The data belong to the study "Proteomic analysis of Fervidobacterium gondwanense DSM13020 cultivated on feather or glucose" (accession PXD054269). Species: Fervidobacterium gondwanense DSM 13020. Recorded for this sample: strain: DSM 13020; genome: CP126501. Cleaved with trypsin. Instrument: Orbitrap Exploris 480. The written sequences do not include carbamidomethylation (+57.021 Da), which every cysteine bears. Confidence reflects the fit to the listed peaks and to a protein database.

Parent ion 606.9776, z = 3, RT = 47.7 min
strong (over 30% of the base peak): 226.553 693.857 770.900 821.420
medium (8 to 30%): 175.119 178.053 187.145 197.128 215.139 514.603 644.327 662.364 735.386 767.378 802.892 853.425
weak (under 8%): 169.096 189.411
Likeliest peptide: ITAM[Oxidation]VQERPDWTISR 0.99
Modified residues: oxidation on M4; Calculated monoisotopic mass: 1817.9094 Da; Precursor mass error: +0.9 ppm; Cleavages seen: 7 of 14; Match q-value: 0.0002; From protein: Isoleucine--tRNA ligase (ileS, A0A1M7TER0); Residues: 436-450; Species: Fervidobacterium gondwanense
What each peak is: {"175.119": "y1", "662.364": "y5", "644.327": "y10^2+", "693.857": "y11^2+", "767.378": "y12^2+", "802.892": "y13^2+", "853.425": "y14^2+", "215.139": "b2", "770.900": "y13-CH4SO^2+", "821.420": "y14-CH4SO^2+", "197.128": "b2-H2O", "187.145": "a2"}